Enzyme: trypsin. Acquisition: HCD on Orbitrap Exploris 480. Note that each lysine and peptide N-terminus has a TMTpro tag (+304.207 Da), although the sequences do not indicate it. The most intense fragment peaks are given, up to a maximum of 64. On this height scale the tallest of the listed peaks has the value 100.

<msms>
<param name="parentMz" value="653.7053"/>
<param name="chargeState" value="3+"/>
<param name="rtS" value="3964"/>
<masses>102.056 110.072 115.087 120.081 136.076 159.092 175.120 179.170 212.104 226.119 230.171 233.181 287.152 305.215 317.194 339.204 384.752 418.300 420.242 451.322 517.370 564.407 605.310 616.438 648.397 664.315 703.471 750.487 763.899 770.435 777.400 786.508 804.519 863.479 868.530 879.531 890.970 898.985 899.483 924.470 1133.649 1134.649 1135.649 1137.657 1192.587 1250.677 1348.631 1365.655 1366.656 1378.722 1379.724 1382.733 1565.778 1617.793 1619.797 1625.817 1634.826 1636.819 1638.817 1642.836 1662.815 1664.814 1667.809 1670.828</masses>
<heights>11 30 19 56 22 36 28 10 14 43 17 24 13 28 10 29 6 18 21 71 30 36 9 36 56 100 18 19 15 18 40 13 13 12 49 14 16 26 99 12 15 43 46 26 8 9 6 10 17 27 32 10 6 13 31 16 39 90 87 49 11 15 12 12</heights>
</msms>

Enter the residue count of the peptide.
The peptide has 10 residues.

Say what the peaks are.
102.06 is imm(E) | 120.08 is imm(F) | 159.09 is imm(W) | 305.22 is whole tag | 420.24 is b1 | 451.32 is y1 | 564.41 is y2 | 605.31 is b7(2+) | 648.40 is y7(2+) | 664.32 is b3 | 750.49 is y3 | 770.44 is y9(2+) | 777.40 is b4 | 879.53 is y4 | 924.47 is b5 | 1192.59 is b7-NH3

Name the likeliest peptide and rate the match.
1) DEDLFREWLK, probability 0.99

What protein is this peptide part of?
Barrier-to-autointegration factor (Banf1, O54962), residues 55 to 64.